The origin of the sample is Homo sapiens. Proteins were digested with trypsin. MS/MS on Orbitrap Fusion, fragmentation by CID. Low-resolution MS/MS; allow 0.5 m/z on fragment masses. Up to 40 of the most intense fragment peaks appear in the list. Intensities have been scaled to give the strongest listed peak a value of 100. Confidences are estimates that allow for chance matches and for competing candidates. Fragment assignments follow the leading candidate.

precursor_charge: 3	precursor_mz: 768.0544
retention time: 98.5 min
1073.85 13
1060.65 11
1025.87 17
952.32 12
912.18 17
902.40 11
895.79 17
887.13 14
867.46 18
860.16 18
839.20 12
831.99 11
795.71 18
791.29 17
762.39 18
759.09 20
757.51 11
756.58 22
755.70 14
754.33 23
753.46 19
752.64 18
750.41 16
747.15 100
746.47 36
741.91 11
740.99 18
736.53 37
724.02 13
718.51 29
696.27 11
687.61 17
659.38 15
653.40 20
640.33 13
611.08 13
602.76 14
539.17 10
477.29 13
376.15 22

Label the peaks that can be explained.
y1+ +K(tmt)	376.15
y2+ +T	477.29
y3+ +Y	640.33
y4+ +N	754.33
y5+ +L	867.46
y8++ +SLH	602.76
y12++	860.16
y13++ +A	895.79
y14++ +L	952.32
y15++ +M(ox)	1025.87
b12++	718.51
b14++ +LN	831.99

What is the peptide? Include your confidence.
HDM(ox)LAWVNDSLHLNYTK(tmt) [very high, 99%]

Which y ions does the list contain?
y1, y2, y3, y4, y5, y8, y12, y13, y14 and y15.

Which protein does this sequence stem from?
Microtubule-associated protein RP/EB family member 3 (MAPRE3, Q9UPY8), residues 18 to 34.